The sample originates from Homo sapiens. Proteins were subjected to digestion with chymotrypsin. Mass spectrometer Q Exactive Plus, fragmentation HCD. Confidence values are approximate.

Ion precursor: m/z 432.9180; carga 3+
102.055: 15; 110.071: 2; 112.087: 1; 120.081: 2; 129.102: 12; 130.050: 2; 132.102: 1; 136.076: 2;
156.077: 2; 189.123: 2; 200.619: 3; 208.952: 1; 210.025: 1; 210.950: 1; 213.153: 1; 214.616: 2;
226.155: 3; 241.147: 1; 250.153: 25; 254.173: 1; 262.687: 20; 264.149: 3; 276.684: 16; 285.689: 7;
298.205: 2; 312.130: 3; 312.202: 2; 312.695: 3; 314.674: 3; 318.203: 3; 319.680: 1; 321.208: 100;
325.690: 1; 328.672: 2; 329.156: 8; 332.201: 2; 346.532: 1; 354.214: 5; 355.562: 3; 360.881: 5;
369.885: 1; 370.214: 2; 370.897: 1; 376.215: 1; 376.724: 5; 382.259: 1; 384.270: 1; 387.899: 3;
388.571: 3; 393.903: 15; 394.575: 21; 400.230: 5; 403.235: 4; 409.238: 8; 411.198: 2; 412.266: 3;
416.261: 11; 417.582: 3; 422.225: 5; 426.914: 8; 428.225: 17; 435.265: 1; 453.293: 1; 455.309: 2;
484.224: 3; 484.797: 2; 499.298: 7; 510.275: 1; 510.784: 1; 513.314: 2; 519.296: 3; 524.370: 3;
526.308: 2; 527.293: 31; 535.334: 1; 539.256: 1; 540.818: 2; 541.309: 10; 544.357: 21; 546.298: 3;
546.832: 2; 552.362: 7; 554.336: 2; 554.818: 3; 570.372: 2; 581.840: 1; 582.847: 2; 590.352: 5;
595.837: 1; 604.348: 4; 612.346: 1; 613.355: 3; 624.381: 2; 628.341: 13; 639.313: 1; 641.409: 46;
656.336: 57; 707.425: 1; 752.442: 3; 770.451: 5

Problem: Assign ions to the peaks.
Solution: 132.102 y1, 189.123 y2, 570.372 y5, 285.689 y5^2, 641.409 y6, 321.208 y6^2, 770.451 y7, 613.355 y11^2, 409.238 y11^3, 527.293 b5, 264.149 b5^2, 656.336 b6, 328.672 b6^2, 554.818 b10^2, 624.381 y6-17, 312.695 y6-17^2, 752.442 y7-18, 376.724 y7-18^2, 604.348 y11-18^2, 639.313 b6-17, 546.298 b10-17^2, 499.298 a5, 628.341 a6, 426.914 precursor-18^3, 226.155 int(KP), 382.259 int(KPR), 453.293 int(AKPR), 102.055 imm. E, 112.087 imm. R-17

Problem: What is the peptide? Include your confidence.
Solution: AERLGEAKPRGL [0.95]
Apparently also in the isolation window: DGRVVEPKRAVA (3+, m/z 432.92): 329.156 b3, 416.261 y4, 428.225 b4, 544.357 y5